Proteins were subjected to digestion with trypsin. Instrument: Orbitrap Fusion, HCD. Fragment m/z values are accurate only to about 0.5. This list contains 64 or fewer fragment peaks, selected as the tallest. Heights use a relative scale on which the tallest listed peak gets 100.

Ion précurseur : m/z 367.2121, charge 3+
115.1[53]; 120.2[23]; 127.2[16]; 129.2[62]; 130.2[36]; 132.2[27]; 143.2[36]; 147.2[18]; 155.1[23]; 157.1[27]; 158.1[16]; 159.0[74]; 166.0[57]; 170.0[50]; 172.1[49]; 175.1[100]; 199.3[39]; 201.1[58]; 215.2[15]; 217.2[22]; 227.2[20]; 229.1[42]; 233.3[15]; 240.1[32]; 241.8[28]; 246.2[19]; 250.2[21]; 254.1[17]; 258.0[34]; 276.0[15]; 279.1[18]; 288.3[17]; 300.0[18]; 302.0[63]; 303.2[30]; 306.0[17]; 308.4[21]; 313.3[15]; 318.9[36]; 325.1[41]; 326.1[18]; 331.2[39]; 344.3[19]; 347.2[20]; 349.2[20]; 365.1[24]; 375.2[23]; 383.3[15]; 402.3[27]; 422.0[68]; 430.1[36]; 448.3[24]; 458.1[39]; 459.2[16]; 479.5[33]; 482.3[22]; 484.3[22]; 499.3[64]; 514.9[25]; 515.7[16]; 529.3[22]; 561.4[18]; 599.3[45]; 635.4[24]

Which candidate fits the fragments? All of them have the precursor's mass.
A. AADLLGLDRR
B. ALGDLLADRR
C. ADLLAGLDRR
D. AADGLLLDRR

A - AADLLGLDRR.

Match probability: 99%
Annotation: 175.1 y1; 331.2 y2; 365.1 y6++; 422.0 y7++; 479.5 y8++; 514.9 y9++; 143.2 b2; 258.0 b3; 484.3 b5; 115.1 a2